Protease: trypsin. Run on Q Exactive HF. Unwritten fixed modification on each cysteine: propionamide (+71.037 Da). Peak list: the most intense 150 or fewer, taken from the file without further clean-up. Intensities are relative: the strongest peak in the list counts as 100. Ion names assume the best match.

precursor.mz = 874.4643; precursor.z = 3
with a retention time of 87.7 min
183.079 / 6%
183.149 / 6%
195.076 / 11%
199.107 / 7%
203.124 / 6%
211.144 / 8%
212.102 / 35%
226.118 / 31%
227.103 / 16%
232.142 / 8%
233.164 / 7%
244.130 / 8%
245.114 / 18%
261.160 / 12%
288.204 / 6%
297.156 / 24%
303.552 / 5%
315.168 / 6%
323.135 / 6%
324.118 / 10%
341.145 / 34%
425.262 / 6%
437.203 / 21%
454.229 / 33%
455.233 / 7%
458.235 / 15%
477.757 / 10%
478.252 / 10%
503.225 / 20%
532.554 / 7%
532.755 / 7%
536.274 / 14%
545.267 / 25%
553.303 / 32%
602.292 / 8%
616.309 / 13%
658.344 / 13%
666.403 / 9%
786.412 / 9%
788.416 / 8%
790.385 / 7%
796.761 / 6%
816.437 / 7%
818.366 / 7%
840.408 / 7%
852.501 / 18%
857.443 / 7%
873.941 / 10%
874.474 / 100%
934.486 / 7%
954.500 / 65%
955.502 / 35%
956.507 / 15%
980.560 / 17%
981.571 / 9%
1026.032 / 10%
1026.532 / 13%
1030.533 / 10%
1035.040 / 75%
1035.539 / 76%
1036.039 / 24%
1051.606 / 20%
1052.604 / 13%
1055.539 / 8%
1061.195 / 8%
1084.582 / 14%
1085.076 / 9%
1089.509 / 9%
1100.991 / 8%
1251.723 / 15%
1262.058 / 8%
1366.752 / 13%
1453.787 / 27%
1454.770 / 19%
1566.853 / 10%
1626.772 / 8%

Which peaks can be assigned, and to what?
288.20 = y2 +LR, 425.26 = y3 +H, 666.40 = y5 +IQ, 852.50 = y7 +SV, 980.56 = y8 +Q, 1051.61 = y9 +A, 1251.72 = y11 +SL, 1366.75 = y12 +D, 1453.79 = y13 +S, 1566.85 = y14 +I, 1035.04 = y18²⁺, 1084.58 = y19²⁺ +V, 212.10 = b2 +NP, 341.15 = b3 +E, 454.23 = b4 +L, 553.30 = b5 +V, 1026.03 = y18-H2O²⁺, 195.08 = b2-NH3, 323.14 = b3-H2O, 324.12 = b3-NH3, 437.20 = b4-NH3, 536.27 = b5-NH3, 199.11 = int PE-CO, 226.12 = int PQ, 227.10 = int PE, 297.16 = int QSV-H2O, 315.17 = int QSV, 503.23 = int PQNY, 616.31 = int PQNYI, 455.23 = b4+i, 981.57 = y8+i, 1026.53 = y18-H2O²⁺+i, 1035.54 = y18²⁺+i, 1036.04 = y18²⁺+2i, 1052.60 = y9+i, 1085.08 = y19²⁺+i

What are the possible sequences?
1. NPELVPQNYISDSLAQSVIQHLR | 99%

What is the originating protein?
von Willebrand factor A domain-containing protein 8 (VWA8, G3N1G4), residues 32 to 54.

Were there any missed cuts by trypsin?
No site was missed.

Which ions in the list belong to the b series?
b2, b3, b4 and b5.

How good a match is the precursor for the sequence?
The deviation from the calculated m/z of 874.4609 is +3.9 ppm.